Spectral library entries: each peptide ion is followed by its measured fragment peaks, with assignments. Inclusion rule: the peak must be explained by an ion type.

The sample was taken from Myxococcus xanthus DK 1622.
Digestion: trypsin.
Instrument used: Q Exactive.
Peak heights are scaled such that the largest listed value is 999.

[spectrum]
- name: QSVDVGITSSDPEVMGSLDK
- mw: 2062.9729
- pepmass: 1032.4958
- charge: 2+
mz	RA	assignment
147.11	58	y1
187.11	130	int(SV)
198.09	141	b2-H2O
215.10	120	int(VD)
216.10	219	b2
262.14	66	y2
272.12	60	int(DVG)
297.16	207	b3-H2O
298.14	122	b3-NH3
302.14	99	int(SVD)
315.17	144	b3
326.17	55	int(PEV)
375.22	66	y3
385.21	50	int(DVGI)
401.20	68	int(SVDV)
412.18	382	b4-H2O
413.17	451	b4-NH3
430.19	304	b4
462.25	61	y4
501.27	80	y5-H2O
511.25	127	b5-H2O
512.24	138	b5-NH3
519.28	243	y5
529.26	82	b5
568.27	79	b6-H2O
569.26	277	b6-NH3
586.28	57	b6
650.32	354	y6
681.35	60	b7-H2O
699.36	59	b7
749.39	143	y7
975.48	999	y9
1023.49	100	precursor-H2O 2+
1071.50	91	b11-H2O
1090.51	143	y10
1177.54	157	y11
1264.57	264	y12
1347.60	46	y13-H2O
1365.62	714	y13
1478.69	127	y14
1535.73	622	y15
1634.79	123	y16
1749.82	127	y17
Reliability: 0.99

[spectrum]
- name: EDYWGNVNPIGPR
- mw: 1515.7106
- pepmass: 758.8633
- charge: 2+
mz	RA	assignment
136.08	989	Y immonium
159.09	592	W immonium
175.12	242	y1
217.08	49	a2
227.07	98	b2-H2O
245.08	519	b2
272.17	103	y2
322.15	103	int(YW-CO)
329.19	327	y3
350.15	88	int(YW)
390.13	67	b3-H2O
408.14	177	b3
442.28	64	y4
539.33	534	y5
576.21	75	b4-H2O
651.24	63	b5
653.37	535	y6
752.44	237	y7
846.34	53	b7-H2O
866.48	225	y8
906.48	85	y9-NH3
923.50	999	y9
1109.58	312	y10
Reliability: 0.99

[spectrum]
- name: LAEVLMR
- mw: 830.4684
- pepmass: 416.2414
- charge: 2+
mz	RA	assignment
72.08	57	V immonium
84.05	37	E-H2O immonium
86.10	999	L/I immonium
102.06	82	E immonium
104.05	31	M immonium
157.13	336	a2
158.09	18	y1-NH3
173.09	28	int(AE-CO)
175.12	92	y1
183.08	20	int(AE-H2O)
185.13	223	b2
201.09	38	int(AE)
289.13	17	y2-NH3
300.16	16	int(AEV)
306.16	44	y2
314.17	15	b3
419.24	51	y3
518.31	91	y4
647.35	197	y5
718.39	132	y6
Reliability: 0.99

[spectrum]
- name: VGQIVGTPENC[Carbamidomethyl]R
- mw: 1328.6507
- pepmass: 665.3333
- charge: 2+
mz	RA	assignment
101.07	430	Q immonium
129.10	285	a2
157.10	114	b2
159.08	36	int(GT)
175.12	163	y1
186.09	193	int(GQ)
213.16	45	int(IV)
257.16	43	a3
285.16	999	b3
299.17	139	int(GQI)
370.25	97	a4
398.24	201	b4
497.31	36	b5
675.28	438	y5
776.34	120	y6
833.36	921	y7
932.43	681	y8
1045.51	211	y9
Reliability: 0.99

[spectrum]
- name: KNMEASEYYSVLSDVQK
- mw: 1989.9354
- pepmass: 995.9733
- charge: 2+
mz	RA	assignment
147.11	263	y1
226.12	274	b2-NH3
228.13	242	int(VQ)
243.15	224	b2
257.16	484	y2-H2O
258.14	643	y2-NH3
275.17	634	y2
374.24	556	y3
375.13	141	int(NME)
446.17	136	int(NMEA)
486.21	192	b4-NH3
489.27	433	y4
503.23	199	b4
574.27	212	b5
576.30	996	y5
593.25	177	b10-H2O 2+
689.39	999	y6
790.34	251	b7
875.48	651	y8
953.41	189	b8
986.97	232	precursor-H2O 2+
987.48	641	precursor-NH3 2+
1038.55	656	y9
1116.47	238	b9
1201.61	772	y10
1203.50	167	b10
1302.57	572	b11
1330.64	173	y11
1331.64	226	y11 iso1
1415.65	206	b12
1417.67	970	y12
1488.72	708	y13
1617.73	860	b14
1716.77	176	b15
1748.79	270	y15
1862.85	276	y16
Reliability: 0.99